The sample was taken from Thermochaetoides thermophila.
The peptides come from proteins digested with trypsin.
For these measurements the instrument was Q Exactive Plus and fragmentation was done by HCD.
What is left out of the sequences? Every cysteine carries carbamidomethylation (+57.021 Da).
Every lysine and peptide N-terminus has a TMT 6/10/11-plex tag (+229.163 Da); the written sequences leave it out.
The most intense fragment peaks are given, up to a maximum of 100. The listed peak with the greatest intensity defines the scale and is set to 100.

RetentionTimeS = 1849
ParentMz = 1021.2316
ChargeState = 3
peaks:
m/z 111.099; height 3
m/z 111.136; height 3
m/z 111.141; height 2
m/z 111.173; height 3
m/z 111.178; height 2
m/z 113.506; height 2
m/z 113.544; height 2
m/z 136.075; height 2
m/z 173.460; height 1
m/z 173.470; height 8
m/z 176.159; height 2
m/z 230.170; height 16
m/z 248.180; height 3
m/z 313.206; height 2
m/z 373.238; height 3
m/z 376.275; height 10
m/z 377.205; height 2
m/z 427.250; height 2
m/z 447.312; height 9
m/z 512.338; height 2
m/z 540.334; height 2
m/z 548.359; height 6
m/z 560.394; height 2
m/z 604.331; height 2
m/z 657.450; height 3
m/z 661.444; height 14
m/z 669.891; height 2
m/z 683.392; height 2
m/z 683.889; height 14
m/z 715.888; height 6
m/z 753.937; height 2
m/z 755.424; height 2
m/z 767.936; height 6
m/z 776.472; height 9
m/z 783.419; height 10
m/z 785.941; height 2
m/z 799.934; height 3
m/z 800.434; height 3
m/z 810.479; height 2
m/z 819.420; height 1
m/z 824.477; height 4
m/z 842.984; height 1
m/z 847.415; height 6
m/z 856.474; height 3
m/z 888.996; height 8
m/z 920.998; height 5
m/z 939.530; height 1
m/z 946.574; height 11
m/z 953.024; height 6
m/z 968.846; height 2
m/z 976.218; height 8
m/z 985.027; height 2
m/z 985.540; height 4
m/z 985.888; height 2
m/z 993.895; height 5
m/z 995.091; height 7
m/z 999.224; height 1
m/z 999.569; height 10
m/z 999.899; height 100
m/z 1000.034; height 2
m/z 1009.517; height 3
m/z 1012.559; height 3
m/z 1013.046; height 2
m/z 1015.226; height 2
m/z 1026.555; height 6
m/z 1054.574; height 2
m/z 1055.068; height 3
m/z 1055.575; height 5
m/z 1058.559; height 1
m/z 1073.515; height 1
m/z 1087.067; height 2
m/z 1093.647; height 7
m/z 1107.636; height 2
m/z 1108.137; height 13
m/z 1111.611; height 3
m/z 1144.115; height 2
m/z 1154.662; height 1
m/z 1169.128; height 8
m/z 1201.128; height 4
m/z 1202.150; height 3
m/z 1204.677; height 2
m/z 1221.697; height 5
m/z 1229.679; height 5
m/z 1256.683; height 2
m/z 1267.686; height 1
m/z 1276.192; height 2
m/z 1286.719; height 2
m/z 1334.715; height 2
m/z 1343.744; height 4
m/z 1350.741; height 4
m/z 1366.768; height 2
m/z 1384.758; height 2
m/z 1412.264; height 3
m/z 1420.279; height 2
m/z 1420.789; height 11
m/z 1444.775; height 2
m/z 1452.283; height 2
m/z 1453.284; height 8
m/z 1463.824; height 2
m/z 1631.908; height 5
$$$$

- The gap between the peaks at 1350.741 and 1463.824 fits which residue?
  With a residue mass of 113.084, leucine or isoleucine (L/I) matches the gap of 113.083.

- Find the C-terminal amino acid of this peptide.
  Lysine (K)

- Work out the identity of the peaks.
  376.275 (y1 +K) | 447.312 (y2 +A) | 548.359 (y3 +T) | 661.444 (y4 +L) | 776.472 (y5 +D) | 946.574 (y7 +GI) | 1093.647 (y8 +F) | 1221.697 (y9 +Q) | 1350.741 (y10 +E) | 1463.824 (y11 +L) | 767.936 (y12^2 +A) | 1631.908 (y13 +P) | 995.091 (y14^2 +K) | 1108.137 (y16^2 +PE) | 1229.679 (y19^2 +GGE) | 377.205 (b1 +M[+15.9949]) | 604.331 (b3 +NL) | 847.415 (b6 +GGE) | 1073.515 (b8 +PE) | 715.888 (b9^2 +K) | 799.934 (b11^2 +PA) | 856.474 (b12^2 +L) | 920.998 (b13^2 +E) | 985.027 (b14^2 +Q) | 1058.559 (b15^2 +F) | 1087.067 (b16^2 +G) | 1201.128 (b18^2 +ID) | 1204.677 (y9-NH3) | 427.250 (b2-CH4SO) | 540.334 (b3-CH4SO) | 783.419 (b6-CH4SO) | 1009.517 (b8-CH4SO) | 1366.768 (b9-CH4SO) | 1334.715 (b21-H2O^2) | 819.420 (a6) | 999.899 (precursor-CH4SO^3) | 1015.226 (precursor-H2O^3) | 230.170 (intact tag) | 800.434 (b11^2 13C)

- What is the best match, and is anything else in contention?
  M[+15.9949]NLGGEPEKPALEQFGIDLTAK 99%

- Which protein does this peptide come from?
  Putative heat shock protein (CTHT_0058070, G0SCQ6, Chaetomium thermophilum), residues 72 to 93.